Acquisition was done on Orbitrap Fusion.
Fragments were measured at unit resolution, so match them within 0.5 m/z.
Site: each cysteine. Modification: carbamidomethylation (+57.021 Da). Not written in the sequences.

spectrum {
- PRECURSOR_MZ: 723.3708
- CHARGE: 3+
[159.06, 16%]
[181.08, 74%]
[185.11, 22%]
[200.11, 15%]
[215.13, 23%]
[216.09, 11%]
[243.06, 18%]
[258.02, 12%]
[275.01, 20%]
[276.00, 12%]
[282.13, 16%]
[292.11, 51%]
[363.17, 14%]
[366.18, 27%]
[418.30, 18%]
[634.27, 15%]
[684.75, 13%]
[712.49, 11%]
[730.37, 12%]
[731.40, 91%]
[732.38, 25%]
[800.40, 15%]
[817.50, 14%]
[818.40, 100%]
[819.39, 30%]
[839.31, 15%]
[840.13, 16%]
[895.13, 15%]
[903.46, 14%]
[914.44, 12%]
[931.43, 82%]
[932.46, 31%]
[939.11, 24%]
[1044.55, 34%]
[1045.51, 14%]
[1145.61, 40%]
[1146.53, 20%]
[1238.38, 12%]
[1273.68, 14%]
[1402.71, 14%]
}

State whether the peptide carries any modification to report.
Yes, it has a heavy SILAC label on K17 and a heavy SILAC label on R19.

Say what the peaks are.
185.11 is y1, 275.01 is b2-17, 282.13 is y2, 292.11 is b2, 363.17 is b3, 366.18 is y6^2+, 418.30 is y3, 634.27 is y5, 731.40 is y6, 732.38 is y6 isotope, 800.40 is y7-18, 818.40 is y7, 819.39 is y7 isotope, 839.31 is y15^2+, 903.46 is y16^2+, 914.44 is y8-17, 931.43 is y8, 932.46 is y8 isotope, 939.11 is y17^2+, 1044.55 is y9, 1045.51 is y9 isotope, 1145.61 is y10, 1146.53 is y10 isotope, 1273.68 is y11, 1402.71 is y12

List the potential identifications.
- YQAQSSTEQTLLSPSEK(+8.01)PR(+10.01) (confidence 0.99)

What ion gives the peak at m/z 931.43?
The peak at m/z 931.43 is the ion y8, which here means the last 8 residues (LSPSEKPR), charge 1+.

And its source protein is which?
E3 ubiquitin-protein ligase TRIM41 (TRIM41, Q8WV44), residues 559 to 577.

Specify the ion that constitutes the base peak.
You are looking at y7 at m/z 818.40, which corresponds to the last 7 residues (SPSEKPR), charge 1+.

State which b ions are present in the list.
b2 and b3.